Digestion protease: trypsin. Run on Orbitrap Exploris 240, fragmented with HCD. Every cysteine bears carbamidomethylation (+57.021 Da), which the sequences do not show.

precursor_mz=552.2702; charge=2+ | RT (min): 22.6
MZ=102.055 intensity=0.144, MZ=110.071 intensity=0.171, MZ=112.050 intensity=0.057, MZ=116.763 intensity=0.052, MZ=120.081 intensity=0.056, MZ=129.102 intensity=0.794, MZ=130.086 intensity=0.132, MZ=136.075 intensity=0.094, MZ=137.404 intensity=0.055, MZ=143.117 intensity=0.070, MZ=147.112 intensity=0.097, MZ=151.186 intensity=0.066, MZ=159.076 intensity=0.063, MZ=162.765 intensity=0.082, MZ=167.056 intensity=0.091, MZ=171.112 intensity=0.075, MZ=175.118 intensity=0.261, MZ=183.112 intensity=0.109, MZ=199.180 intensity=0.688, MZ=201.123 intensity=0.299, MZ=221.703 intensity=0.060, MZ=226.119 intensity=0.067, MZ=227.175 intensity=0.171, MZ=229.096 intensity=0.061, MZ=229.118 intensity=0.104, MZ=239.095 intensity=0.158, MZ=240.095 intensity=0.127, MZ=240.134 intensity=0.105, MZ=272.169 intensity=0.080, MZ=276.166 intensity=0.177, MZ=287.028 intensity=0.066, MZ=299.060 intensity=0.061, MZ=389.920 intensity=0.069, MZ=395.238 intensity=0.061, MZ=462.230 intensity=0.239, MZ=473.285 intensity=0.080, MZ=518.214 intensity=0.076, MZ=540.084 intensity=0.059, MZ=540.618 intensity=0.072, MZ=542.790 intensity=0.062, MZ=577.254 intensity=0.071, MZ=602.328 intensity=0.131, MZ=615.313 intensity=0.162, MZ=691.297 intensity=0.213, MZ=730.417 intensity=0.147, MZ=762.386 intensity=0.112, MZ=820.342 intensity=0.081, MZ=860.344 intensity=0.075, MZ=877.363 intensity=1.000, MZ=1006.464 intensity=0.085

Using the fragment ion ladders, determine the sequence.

A neutral mass of 1102.526 Da follows from the precursor at m/z 552.2702 with charge 2+.

The y series is read from the C-terminus and starts from water plus a proton (19.018):
y1 175.118: +156.100 = R
y2 276.166: +101.048 = T
y ion 462.230: +186.064 = possibly W, or A + D, or E + G
y ion 577.254: +115.024 = D
y ion 691.297: +114.043 = N
y ion 820.342: +129.045 = E
y ion 877.363: +57.021 = G
Last y -> MH+ (whole peptide): 226.17 = maybe L/I + L/I

That gives <226.17>GEND<186.064>TR; these steps do not settle the rest.

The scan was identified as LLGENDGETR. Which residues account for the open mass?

Gap 226.17 -> LL (226.168)
Gap 186.064 -> GE (186.064)
The whole peptide comes to 1102.525 Da, against 1102.526 measured.

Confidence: 99%
Fragment annotation: Imm-E = 102.055 | y1 = 175.118 | a2 = 199.180 | b2 = 227.175 | y2 = 276.166 | y4 = 462.230 | y5 = 577.254 | y6 = 691.297 | y7 = 820.342 | y8-17 = 860.344 | y8 = 877.363